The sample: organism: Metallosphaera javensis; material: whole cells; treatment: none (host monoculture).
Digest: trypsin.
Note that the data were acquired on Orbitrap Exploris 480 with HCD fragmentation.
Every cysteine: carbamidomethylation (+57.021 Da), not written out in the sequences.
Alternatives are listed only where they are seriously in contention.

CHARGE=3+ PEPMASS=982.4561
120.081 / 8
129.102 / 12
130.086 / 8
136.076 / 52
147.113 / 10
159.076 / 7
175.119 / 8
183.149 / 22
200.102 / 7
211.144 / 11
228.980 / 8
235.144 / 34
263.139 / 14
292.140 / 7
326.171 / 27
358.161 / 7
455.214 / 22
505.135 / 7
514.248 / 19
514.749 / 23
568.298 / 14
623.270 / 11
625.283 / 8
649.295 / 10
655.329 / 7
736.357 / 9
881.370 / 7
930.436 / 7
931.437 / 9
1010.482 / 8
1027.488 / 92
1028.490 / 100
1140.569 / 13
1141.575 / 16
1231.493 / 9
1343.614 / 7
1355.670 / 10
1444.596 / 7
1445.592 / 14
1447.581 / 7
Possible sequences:
#1 VYPLDELSACDGGDVDVIPGHIEDTMK, probability 0.90
Modified residues: only the fixed ones; Calculated mass: 2944.3470 Da; Precursor mass error: -0.2 ppm; Share of listed intensity explained: 76%; Cleavages seen: 7 of 26; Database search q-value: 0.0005; Neutral mass: 2944.346 Da; Stretches of unproven order: V1-Y2, P3-V17, G20-H21, E23-M26
Ions assigned:
129.102	y1-H2O+
130.086	y1-NH3+
136.076	Imm-Y
147.113	y1+
235.144	a2+
263.139	b2+
292.140	internal PGH
326.171	internal PLD
358.161	internal LDE
455.214	internal PLDE
514.248	y9++
514.749	y9++ 13C
568.298	internal PLDEL
623.270	y5+
649.295	internal PGHIED
655.329	internal PLDELS
736.357	y6+
930.436	y8+
1027.488	y9+
1028.490	y9+ 13C
1140.569	y10+
1141.575	y10+ 13C